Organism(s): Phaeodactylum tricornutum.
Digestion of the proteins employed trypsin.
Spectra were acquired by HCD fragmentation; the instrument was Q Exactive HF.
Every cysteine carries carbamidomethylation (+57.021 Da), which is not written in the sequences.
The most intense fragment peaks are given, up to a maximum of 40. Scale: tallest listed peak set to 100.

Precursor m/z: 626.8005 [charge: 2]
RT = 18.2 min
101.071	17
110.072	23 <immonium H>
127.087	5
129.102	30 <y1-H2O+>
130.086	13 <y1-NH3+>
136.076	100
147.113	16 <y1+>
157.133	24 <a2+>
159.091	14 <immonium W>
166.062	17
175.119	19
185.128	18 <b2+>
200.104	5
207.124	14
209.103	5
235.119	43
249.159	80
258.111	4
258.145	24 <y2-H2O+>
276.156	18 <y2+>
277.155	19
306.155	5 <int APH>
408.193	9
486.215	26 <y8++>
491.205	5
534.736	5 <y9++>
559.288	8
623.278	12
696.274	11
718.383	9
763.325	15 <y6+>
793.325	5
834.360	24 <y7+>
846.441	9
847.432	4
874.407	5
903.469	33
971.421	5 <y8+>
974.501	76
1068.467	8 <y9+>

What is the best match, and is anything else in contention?
1) LAPHAGEWDEK (0.99)